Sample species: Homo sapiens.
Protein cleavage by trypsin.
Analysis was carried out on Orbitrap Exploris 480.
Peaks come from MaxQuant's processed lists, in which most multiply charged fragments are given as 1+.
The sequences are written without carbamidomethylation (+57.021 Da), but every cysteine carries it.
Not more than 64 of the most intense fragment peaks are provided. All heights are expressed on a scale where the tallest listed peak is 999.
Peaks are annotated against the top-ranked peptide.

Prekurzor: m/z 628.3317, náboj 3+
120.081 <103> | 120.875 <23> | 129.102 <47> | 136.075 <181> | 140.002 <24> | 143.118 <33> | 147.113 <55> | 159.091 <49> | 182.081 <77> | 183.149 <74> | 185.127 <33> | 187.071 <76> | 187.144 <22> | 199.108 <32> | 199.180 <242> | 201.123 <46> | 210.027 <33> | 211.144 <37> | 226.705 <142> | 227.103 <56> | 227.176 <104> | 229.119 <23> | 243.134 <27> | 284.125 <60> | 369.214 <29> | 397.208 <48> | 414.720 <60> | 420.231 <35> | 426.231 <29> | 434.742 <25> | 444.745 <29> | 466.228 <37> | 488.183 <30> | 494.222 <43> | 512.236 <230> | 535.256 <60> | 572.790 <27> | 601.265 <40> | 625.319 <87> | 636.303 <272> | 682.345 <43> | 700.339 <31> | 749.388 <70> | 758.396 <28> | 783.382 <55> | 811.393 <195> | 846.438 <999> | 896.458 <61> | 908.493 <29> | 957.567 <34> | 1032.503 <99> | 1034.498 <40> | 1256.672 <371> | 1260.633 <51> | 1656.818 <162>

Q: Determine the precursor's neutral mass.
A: 1881.973 Da, where the mass equals 3 times (m/z − 1.00728).

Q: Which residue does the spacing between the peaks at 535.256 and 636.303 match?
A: Observed 101.047, residue mass 101.048, matched to threonine (T).

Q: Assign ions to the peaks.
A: {"147.113": "y1 +K", "420.231": "y3 +CL", "535.256": "y4 +D", "636.303": "y5 +T", "749.388": "y6 +L", "846.438": "y7 +P", "1032.503": "y9 +GE", "1656.818": "y15", "227.176": "b2 +LI", "129.102": "y1-H2O", "414.720": "y7-H2O++", "199.180": "a2", "183.149": "int IP-CO", "187.071": "int EG", "199.108": "int PE-CO", "201.123": "int ID-CO", "211.144": "int IP", "227.103": "int PE", "229.119": "int ID", "284.125": "int PEG", "397.208": "int IPEG", "512.236": "int PEGID", "625.319": "int PEGIDI", "700.339": "int PLTDCL"}

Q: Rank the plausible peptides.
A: LIPEGIDIGEPLTDCLK
Conf.: almost certain, 99%